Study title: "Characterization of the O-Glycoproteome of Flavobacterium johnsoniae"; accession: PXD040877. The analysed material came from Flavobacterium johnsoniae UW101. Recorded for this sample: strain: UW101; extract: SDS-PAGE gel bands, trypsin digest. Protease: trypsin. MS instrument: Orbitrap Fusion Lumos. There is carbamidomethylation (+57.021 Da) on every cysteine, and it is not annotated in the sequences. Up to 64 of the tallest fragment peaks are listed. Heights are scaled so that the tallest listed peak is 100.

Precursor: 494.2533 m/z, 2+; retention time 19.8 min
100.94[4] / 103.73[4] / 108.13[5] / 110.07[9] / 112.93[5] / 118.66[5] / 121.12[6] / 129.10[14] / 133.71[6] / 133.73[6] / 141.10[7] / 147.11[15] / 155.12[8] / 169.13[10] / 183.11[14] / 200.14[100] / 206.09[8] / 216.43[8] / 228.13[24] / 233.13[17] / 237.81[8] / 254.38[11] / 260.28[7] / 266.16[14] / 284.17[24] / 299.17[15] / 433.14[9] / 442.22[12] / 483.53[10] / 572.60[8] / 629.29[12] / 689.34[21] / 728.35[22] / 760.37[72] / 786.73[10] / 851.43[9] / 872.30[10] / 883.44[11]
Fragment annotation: y1 at 147.11 | y2 at 284.17 | y5 at 689.34 | y6 at 760.37 | b2 at 228.13 | b3 at 299.17 | y1-H2O at 129.10 | y2-H2O at 266.16 | a2 at 200.14 | H immonium at 110.07
Candidate: NLANYQHK
Certainty: good
PTMs: none | Formula: C43H66N14O13 | Theoretical neutral mass: 986.4934 Da | Mass error: -1.3 ppm | Cleavages seen: 4 of 7 | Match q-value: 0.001 | Protein: Uncharacterized protein (Fjoh_4340, A5FBS9) | Protein's organism: Flavobacterium johnsoniae | Residues whose order the peaks leave open: N1-L2, N4-Q6